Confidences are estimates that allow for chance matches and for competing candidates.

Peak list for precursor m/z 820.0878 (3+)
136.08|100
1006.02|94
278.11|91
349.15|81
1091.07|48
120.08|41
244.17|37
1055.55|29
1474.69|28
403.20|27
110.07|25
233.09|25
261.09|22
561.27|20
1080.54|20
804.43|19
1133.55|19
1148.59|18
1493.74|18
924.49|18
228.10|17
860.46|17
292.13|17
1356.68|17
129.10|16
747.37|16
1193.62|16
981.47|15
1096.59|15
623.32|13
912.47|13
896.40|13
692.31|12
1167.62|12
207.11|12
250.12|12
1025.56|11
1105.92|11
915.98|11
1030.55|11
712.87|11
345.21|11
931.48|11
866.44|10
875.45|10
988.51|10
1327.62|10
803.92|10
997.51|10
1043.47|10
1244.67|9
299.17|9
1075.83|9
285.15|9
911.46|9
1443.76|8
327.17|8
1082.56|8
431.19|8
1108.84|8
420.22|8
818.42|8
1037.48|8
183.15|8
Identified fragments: 244.17: y2, 345.21: y3, 623.32: y5, 866.44: y7, 981.47: y8, 1080.54: y9, 1193.62: y10, 1356.68: y11, 1493.74: y12, 747.37: y12++, 803.92: y13++, 860.46: y14++, 924.49: y15++, 1006.02: y16++, 1055.55: y17++, 1091.07: y18++, 278.11: b2, 349.15: b3, 129.10: y1-H2O, 915.98: y15-NH3++, 997.51: y16-NH3++, 1082.56: y18-NH3++, 261.09: b2-NH3, 431.19: b4-NH3, 250.12: a2, 285.15: internal-NAV, 292.13: internal-YQ, 110.07: imm H, 120.08: imm F, 136.08: imm Y
Possible sequences:
1. YNAVYQILHYLVDKDFMTPK, 99%
Mods: none | Elemental formula: C116H172N26O31S | Theoretical neutral mass: 2457.2403 Da | Share of listed intensity explained: 66% | Cleavages seen: 15 of 19

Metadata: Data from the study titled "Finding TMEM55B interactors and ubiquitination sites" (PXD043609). In terms of species, the sample is from Homo sapiens. Enzymatic digestion was performed using trypsin. Instrument used: Orbitrap Fusion Lumos. Fragmentation used: HCD.